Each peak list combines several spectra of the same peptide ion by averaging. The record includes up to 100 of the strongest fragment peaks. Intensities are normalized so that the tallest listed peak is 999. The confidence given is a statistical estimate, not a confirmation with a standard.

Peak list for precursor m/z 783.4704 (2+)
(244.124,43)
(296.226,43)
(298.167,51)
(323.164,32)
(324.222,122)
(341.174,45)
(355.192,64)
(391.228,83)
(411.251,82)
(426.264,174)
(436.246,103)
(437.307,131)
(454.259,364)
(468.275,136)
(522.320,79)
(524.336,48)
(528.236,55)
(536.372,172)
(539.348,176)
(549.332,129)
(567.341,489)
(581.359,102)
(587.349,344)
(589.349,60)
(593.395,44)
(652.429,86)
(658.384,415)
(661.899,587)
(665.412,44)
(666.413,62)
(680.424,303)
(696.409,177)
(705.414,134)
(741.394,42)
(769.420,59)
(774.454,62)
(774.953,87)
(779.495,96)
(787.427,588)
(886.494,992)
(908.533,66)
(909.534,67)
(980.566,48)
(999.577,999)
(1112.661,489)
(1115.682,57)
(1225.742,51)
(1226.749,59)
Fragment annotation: 391.228 (y3 +MLK), 587.349 (y5 +PV), 658.384 (y6 +A), 787.427 (y7 +E), 886.494 (y8 +V), 999.577 (y9 +I), 1112.661 (y10 +I), 1225.742 (y11 +I), 661.899 (y12(2+) +P), 705.414 (y13(2+) +S), 244.124 (b3 +VGS), 341.174 (b4 +P), 454.259 (b5 +I), 567.341 (b6 +I), 680.424 (b7 +I), 779.495 (b8 +V), 908.533 (b9 +E), 769.420 (y7-18), 696.409 (y13-18(2+)), 323.164 (b4-18), 436.246 (b5-18), 549.332 (b6-18), 426.264 (a5), 539.348 (a6), 652.429 (a7), 774.454 (parent-18(2+)), 774.953 (parent-17(2+)), 298.167 (int(SPI)), 324.222 (int(PII)), 355.192 (int(GSPI)), 411.251 (int(SPII)), 437.307 (int(PIII)), 536.372 (int(PIIIV)), 665.412 (int(PIIIVE)), 909.534 (b9+i), 1226.749 (y11+i)
Candidate: VGSPIIIVEAPVMLK
ID confidence: firm
Other contenders: n/a
Mods: none | Formula: C73H128N16O19S | Calculated mass: 1564.9262 Da | Bond coverage: 10 of 14

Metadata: Sample from Zea mays. Fragmentation by CID.